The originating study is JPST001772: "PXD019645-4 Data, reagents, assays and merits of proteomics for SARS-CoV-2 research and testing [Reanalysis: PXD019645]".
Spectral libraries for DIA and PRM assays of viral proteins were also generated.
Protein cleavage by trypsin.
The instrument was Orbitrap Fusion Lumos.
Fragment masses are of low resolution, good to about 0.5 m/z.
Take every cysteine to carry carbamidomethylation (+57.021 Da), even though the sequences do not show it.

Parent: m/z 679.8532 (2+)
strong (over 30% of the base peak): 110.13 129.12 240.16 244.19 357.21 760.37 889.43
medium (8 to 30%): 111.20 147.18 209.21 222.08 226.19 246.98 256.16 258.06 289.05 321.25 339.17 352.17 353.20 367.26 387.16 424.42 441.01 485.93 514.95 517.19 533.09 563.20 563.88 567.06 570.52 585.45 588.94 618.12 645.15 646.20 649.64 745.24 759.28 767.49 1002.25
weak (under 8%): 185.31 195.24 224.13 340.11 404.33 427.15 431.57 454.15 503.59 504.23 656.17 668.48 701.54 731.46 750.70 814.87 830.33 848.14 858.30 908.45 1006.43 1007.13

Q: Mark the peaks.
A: y(1)-H2O at 129.12, y(1) at 147.18, y(2)-H2O at 226.19, b(2)-H2O at 240.16, y(2) at 244.19, b(2) at 258.06, b(3)-H2O or y(3)-H2O at 339.17, y(3) or b(3) at 357.21, y(5) at 645.15, y(6) at 760.37, y(7) at 889.43, b(8) or y(8) at 1002.25

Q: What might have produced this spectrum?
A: EKVLEDCQLPK
Probability: 95%

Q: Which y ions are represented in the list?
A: y1, y2, y5, y6 and y7.